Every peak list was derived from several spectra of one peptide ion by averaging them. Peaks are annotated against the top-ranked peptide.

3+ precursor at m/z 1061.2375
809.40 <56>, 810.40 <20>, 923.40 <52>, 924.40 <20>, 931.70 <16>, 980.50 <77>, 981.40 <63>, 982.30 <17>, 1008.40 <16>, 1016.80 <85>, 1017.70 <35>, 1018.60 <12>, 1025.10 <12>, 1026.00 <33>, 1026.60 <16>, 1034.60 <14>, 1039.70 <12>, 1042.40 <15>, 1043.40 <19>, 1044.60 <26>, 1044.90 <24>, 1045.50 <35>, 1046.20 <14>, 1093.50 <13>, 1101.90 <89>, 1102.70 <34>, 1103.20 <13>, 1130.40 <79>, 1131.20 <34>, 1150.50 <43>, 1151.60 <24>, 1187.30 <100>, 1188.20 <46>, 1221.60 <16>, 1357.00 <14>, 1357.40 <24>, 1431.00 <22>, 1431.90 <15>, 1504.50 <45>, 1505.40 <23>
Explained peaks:
- y6, 809.40
- y6 M+1, 810.40
- y7, 923.40
- y7 M+1, 924.40
- b19^2+, 931.70
- y8, 980.50
- b21^2+, 1016.80
- b22^2+, 1045.50
- y9, 1093.50
- b23^2+, 1101.90
- b24^2+, 1130.40
- y10, 1150.50
- y10 M+1, 1151.60
- b25^2+, 1187.30
- y11, 1221.60
- b28^2+, 1357.40
- b29^2+, 1431.00
- b30^2+, 1504.50
Peptide call: MKYPHLVAGALAASAPVIAVAGLGNPDQFFR
Confidence in the match: high, 90%
Elemental formula: C147H229N39O38S | Monoisotopic mass: 3180.6906 Da | Backbone bonds with an ion: 10 of 30 | Protein match: Dipeptidyl peptidase 2 (Dpp7, Q9EPB1) | Position in protein: 183-213 | Organism: Rattus norvegicus | Residues the ladder does not order: M1-A19, P26-Q28

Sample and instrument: The sample was sourced from Rattus norvegicus. Spectra were acquired by CID fragmentation. Expect fragment mass errors of up to 0.5 m/z.